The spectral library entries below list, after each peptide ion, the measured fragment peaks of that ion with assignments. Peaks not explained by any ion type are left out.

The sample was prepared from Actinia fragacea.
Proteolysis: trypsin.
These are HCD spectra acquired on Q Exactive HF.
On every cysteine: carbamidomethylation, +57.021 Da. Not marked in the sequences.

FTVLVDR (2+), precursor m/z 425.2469
112.088(2) R-NH3 immonium
120.081(100) F immonium
158.092(4) y_1-NH3
173.129(12) internal TV-CO
175.119(43) y_1
183.113(4) internal TV-H2O
185.165(10) internal VL-CO
201.124(7) internal TV
213.160(8) internal VL
221.129(44) a_2
231.113(27) b_2-H2O
249.124(18) b_2
273.120(9) y_2-NH3
290.146(7) y_2
314.208(2) internal TVL
330.182(9) b_3-H2O
348.193(1) b_3
372.188(6) y_3-NH3
389.215(29) y_3
485.271(3) y_4-NH3
502.298(66) y_4
584.340(2) y_5-NH3
601.367(85) y_5
675.378(1) b_6
684.404(3) y_6-H2O
702.414(34) y_6
How sure: confident, 99%

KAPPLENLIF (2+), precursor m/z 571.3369
102.055(10) E immonium
120.081(71) F immonium
166.087(64) y_1
183.149(7) internal PL-CO
199.181(12) internal LI-CO
200.140(16) b_2
211.144(6) internal PL
226.083(6) internal EN-H2O
227.176(13) internal LI
244.093(12) internal EN
279.171(17) y_2
308.197(5) internal PPL
375.710(9) b_7²⁺
432.252(9) b_8²⁺
437.239(16) internal PPLE
454.230(4) internal PLEN
507.328(14) b_5
551.283(17) internal PPLEN
567.313(7) internal PLENL
636.372(28) b_6
664.366(34) internal PPLENL
733.386(16) b_7-NH3
750.413(96) b_7
835.503(17) a_8
846.472(21) b_8-NH3
863.498(100) b_8
942.527(6) y_8
948.585(6) a_9
959.555(5) b_9-NH3
976.579(14) b_9
How sure: confident, 99%

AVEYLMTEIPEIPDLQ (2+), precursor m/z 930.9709
130.050(13) y_1-NH3
136.076(25) Y immonium
147.077(24) y_1
171.113(10) b_2
260.161(26) y_2
300.155(11) b_3
326.171(33) internal IPD
340.187(16) internal EIP
454.230(8) y_4-H2O
463.219(11) b_4
472.240(100) y_4
552.266(10) internal PEIPD
558.290(8) b_5-H2O
576.302(11) b_5
811.420(21) y_7
How sure: confident, 99%

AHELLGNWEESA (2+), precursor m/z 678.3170
102.056(57) E immonium
110.072(22) H immonium
159.077(17) y_2-H2O
159.092(83) W immonium
177.087(100) y_2
199.072(22) internal ES-H2O
209.104(43) b_2
217.082(11) internal ES
241.082(14) internal EE-H2O
259.093(22) internal EE
288.119(30) y_3-H2O
306.130(10) y_3
316.131(11) internal WE
338.146(56) b_3
451.230(57) b_4
461.232(11) b_8²⁺
517.241(14) b_9-NH3²⁺
536.318(10) a_5
564.315(49) b_5
621.336(21) b_6
707.385(10) a_7
735.379(82) b_7
893.462(15) a_8
921.455(61) b_8
1033.476(14) b_9-NH3
1050.502(30) b_9
1179.542(15) b_10
How sure: confident, 99%

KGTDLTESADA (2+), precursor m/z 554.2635
102.056(29) E immonium
186.124(11) b_2
187.072(56) y_2-H2O
205.082(100) y_2
256.093(14) internal GTD-H2O
274.104(35) internal GTD
402.197(9) b_4
407.701(12) b_8-H2O²⁺
515.283(21) b_5
598.321(19) b_6-H2O
616.331(24) b_6
727.359(10) b_7-H2O
745.373(37) b_7
814.394(42) b_8-H2O
832.407(30) b_8
875.452(13) a_9
885.431(13) b_9-H2O
903.442(25) b_9
1018.469(24) b_10
How sure: confident, 99%